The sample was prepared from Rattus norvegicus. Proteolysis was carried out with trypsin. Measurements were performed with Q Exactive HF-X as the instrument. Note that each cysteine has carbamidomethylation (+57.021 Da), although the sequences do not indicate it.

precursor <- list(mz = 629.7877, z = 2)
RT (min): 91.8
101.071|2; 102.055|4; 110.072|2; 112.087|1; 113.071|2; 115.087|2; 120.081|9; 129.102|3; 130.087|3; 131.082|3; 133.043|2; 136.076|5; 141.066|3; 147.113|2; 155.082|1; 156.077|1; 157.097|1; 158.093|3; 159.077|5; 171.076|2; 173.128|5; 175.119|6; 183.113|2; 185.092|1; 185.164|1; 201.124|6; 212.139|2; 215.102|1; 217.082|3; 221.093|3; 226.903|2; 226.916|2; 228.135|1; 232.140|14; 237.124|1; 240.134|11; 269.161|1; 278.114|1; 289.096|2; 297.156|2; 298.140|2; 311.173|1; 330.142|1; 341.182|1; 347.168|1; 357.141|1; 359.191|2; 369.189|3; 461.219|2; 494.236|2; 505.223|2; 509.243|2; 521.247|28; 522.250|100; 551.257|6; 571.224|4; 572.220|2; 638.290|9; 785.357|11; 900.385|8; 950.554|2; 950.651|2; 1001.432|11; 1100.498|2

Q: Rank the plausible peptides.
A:
#1 GTVTDFSGFDGR (confidence 99%)

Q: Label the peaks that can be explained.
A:
imm. R-NH3: 112.087
imm. F: 120.081
a2: 131.082
b2-H2O: 141.066
y1-NH3: 158.093
b2: 159.077
y1: 175.119
y2: 232.140
b3-H2O: 240.134
y3-NH3: 330.142
b4-H2O: 341.182
y3: 347.168
b4: 359.191
y4: 494.236
y5: 551.257
y6: 638.290
y7: 785.357
y8: 900.385
y9: 1001.432
y10: 1100.498

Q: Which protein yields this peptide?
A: Annexin A5 (Anxa5, P14668), residues 5 to 16.

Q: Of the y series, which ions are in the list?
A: y1, y2, y3, y4, y5, y6, y7, y8, y9 and y10.

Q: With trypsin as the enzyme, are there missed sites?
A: Zero missed sites.